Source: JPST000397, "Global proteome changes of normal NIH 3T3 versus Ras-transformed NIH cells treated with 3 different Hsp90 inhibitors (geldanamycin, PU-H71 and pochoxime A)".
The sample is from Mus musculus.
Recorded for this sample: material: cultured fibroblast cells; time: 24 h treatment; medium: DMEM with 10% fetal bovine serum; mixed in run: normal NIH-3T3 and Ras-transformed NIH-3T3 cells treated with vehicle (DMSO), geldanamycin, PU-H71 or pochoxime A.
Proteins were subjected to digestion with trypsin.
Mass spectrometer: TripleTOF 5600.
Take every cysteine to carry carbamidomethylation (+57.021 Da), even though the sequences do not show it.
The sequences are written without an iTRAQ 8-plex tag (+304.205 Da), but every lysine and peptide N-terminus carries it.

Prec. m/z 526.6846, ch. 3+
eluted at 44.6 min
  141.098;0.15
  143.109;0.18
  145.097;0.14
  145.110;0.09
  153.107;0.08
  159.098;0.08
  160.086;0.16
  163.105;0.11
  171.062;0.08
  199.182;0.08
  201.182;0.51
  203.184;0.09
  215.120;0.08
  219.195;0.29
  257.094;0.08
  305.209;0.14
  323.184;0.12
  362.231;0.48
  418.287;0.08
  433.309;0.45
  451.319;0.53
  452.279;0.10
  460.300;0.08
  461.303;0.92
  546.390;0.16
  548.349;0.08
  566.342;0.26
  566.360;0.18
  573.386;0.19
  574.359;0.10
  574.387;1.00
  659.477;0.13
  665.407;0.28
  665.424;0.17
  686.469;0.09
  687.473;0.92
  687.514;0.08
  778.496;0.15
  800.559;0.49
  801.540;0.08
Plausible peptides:
1. GVILLIVDK (near certain, 99%)
Chemical formula: C60[13C]14H132N16[15N]2O18 | Calculated monoisotopic mass: 1577.0377 Da | Mass error: -3.7 ppm | Cleavages seen: 8 of 8 | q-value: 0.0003 | From protein: Eukaryotic translation initiation factor 4 gamma 2 (Eif4g2, Q62448) | Taxon: Mus musculus | Neutral mass: 1577.032 Da
Annotated peaks: b1 362.231, a2 433.309, y1 451.319, b2 461.303, a3 546.390, y2 566.342, b3 574.387, a4 659.477, y3 665.407, b4 687.473, y4 778.496, b5 800.559